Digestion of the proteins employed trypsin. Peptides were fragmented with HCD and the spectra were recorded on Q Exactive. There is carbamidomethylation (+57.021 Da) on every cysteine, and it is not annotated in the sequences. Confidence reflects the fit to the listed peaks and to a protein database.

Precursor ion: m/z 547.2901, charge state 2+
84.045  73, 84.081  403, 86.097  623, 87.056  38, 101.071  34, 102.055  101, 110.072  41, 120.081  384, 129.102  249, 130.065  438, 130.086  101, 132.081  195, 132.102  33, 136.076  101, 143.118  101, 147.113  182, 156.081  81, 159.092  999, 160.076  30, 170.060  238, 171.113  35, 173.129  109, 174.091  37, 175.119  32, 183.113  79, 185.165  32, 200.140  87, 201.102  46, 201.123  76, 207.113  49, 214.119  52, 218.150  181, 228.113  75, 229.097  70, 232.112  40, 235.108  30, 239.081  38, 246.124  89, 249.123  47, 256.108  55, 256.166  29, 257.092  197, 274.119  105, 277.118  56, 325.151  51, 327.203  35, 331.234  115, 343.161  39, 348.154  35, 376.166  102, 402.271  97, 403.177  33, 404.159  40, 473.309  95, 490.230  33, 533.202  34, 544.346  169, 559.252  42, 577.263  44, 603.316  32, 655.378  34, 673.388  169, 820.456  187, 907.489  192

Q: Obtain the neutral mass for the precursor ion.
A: Multiplying (m/z − 1.00728) by 2 gives a neutral mass of 1092.566 Da.

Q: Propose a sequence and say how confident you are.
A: WSFEAAALAK - 99%

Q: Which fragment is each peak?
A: 84.045 [immonium E-18], 84.081 [immonium K-17], 86.097 [immonium L/I], 102.055 [immonium E], 120.081 [immonium F], 129.102 [y1-18], 130.086 [y1-17], 147.113 [y1], 159.092 [immonium W], 200.140 [y2-18], 201.123 [y2-17], 207.113 [int(SF-28)], 214.119 [int(AAA)], 218.150 [y2], 235.108 [int(SF)], 246.124 [a2], 249.123 [int(FE-28)], 256.108 [b2-18], 256.166 [int(AAL)], 274.119 [b2], 277.118 [int(FE)], 327.203 [int(AAAL)], 331.234 [y3], 343.161 [int(EAAA)], 348.154 [int(FEA)], 402.271 [y4], 403.177 [b3-18], 473.309 [y5], 544.346 [y6], 655.378 [y7-18], 673.388 [y7], 820.456 [y8], 907.489 [y9]

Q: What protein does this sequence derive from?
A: DUF1911 domain-containing protein (Cthe_1196, A3DEP9, Acetivibrio thermocellus), residues 214 to 223; number of other genes with the same peptide: 2.

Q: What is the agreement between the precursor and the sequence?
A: The calculated value is m/z 547.2875, and the resulting error is +4.8 ppm.

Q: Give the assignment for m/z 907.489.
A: mz=907.489; ion=y9; description=the last 9 residues (SFEAAALAK), charge 1+

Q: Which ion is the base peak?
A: Identity of m/z 159.092: immonium W - the immonium ion of tryptophan.